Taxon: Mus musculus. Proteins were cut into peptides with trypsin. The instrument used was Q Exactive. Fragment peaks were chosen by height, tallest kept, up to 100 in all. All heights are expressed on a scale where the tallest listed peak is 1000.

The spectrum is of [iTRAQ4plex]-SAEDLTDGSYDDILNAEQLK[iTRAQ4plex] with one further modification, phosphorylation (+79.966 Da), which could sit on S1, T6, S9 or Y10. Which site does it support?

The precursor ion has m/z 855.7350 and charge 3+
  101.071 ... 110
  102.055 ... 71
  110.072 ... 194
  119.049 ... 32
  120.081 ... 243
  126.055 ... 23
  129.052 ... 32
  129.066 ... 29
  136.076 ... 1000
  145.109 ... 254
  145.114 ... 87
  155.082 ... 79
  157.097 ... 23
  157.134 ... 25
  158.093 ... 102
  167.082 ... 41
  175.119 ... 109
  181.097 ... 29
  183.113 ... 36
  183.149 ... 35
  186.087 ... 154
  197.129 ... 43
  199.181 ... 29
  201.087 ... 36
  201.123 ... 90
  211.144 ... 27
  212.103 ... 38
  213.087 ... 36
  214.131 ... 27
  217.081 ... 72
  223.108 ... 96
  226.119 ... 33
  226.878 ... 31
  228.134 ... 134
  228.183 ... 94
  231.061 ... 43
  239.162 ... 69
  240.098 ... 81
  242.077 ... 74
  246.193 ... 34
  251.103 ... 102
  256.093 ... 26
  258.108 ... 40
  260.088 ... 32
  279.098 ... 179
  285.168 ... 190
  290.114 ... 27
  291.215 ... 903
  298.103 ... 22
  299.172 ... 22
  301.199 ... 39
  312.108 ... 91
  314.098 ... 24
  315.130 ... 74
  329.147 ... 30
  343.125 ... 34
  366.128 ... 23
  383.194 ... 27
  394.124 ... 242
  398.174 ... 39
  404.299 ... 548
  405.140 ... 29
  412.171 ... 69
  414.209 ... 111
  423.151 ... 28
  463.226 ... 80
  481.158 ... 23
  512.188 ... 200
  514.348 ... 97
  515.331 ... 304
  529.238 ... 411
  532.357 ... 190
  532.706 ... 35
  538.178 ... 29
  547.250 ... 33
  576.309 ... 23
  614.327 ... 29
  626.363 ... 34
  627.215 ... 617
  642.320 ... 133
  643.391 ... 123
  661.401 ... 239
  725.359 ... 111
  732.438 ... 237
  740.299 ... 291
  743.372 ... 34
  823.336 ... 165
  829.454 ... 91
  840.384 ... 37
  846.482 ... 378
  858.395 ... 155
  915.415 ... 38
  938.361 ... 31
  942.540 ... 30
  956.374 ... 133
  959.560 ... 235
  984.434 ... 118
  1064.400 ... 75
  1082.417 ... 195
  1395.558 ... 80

Localization to S1 is in line with b(3) at 512.188, b(4) at 627.215 and b(5) at 740.299; localization to T6 is not. Take b(3) at 512.188, b(4) at 627.215 and b(5) at 740.299: this evidence fits S1 and not S9. b(3) at 512.188, b(4) at 627.215 and b(5) at 740.299 can be matched with the modification on S1, but not with it on Y10. With the modification at S1, the peptide reads [iTRAQ4plex]-S[Phospho]AEDLTDGSYDDILNAEQLK[iTRAQ4plex].

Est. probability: 0.99
Fragment annotation:
m/z 291.215: y(1)
m/z 404.299: y(2)
m/z 532.357: y(3)
m/z 661.401: y(4)
m/z 732.438: y(5)
m/z 846.482: y(6)
m/z 959.560: y(7)
m/z 312.108: b(1)
m/z 512.188: b(3)
m/z 627.215: b(4)
m/z 740.299: b(5)
m/z 956.374: b(7)
m/z 514.348: y(3)-H2O
m/z 515.331: y(3)-NH3
m/z 643.391: y(4)-H2O
m/z 829.454: y(6)-NH3
m/z 942.540: y(7)-NH3
m/z 285.168: b(2)-H3PO4
m/z 414.209: b(3)-H3PO4
m/z 529.238: b(4)-H3PO4
m/z 642.320: b(5)-H3PO4
m/z 743.372: b(6)-H3PO4
m/z 823.336: b(6)-H2O
m/z 858.395: b(7)-H3PO4
m/z 938.361: b(7)-H2O
m/z 915.415: b(8)-H3PO4
m/z 1082.417: b(9)-H2O
m/z 1395.558: b(12)-H3PO4
m/z 158.093: NA-CO internal
m/z 186.087: NA internal
m/z 201.087: AE internal
m/z 217.081: TD internal
m/z 223.108: SY-CO internal
m/z 228.134: LN internal
m/z 231.061: DD internal
m/z 240.098: EQ-H2O internal
m/z 242.077: DGS-H2O internal
m/z 251.103: SY internal
m/z 258.108: EQ internal
m/z 260.088: DGS internal
m/z 279.098: YD internal
m/z 299.172: LNA internal
m/z 315.130: NAE internal
m/z 329.147: AEQ internal
m/z 366.128: SYD internal
m/z 394.124: YDD internal
m/z 423.151: DGSY internal
m/z 481.158: SYDD internal
m/z 101.071: imm. Q
m/z 102.055: imm. E
m/z 136.076: imm. Y
m/z 145.109: whole tag